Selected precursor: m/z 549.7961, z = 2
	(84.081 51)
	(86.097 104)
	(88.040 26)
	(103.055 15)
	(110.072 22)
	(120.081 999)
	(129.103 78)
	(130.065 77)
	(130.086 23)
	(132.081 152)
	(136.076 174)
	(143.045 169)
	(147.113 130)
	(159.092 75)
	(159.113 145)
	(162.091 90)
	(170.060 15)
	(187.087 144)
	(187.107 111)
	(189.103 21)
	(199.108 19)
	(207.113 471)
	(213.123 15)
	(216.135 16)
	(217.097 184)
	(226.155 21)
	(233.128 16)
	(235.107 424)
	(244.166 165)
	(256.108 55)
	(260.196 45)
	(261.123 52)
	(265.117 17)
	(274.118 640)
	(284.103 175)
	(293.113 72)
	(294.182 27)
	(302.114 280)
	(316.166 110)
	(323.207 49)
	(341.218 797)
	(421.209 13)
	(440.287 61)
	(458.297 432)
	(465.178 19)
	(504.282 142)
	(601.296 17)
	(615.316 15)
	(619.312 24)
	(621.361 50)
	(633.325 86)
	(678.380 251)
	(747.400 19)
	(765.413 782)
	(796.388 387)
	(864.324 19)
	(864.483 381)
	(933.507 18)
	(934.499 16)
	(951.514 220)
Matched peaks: 147.113 y1 +K, 260.196 y2 +L, 458.297 y4 +PT, 621.361 y5 +Y, 678.380 y6 +G, 765.413 y7 +S, 864.483 y8 +V, 951.514 y9 +S, 235.107 b2 +FS, 421.209 b4 +VS, 129.103 y1-H2O, 130.086 y1-NH3, 440.287 y4-H2O, 747.400 y7-H2O, 933.507 y9-H2O, 217.097 b2-H2O, 316.166 b3-H2O, 207.113 a2, 159.113 int. SV-CO, 187.107 int. SV, 199.108 int. PT, 233.128 int. YP-CO, 261.123 int. YP, 84.081 imm. K-NH3, 86.097 imm. L/I, 120.081 imm. F, 136.076 imm. Y
Potential peptides: {"FSVSGYPTLK": "very strong, 99%"}
Calculated mass: 1097.5757 Da | Mass error: +1.8 ppm | Matched intensity: 58% | Order not shown by the fragments: P7-T8
Likely co-fragmented peptide: DWYEYPPK, 2+, precursor 549.25. Ions: 244.166 y2, 302.114 b2, 341.218 y3, 465.178 b3, 504.282 y4, 633.325 y5, 796.388 y6

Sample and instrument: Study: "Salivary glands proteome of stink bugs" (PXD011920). Recorded for this sample: material: salivary glands (mature females); extract: soluble protein, trypsin digest. Protein cleavage by trypsin. The experiment used Q Exactive Plus as its mass spectrometer.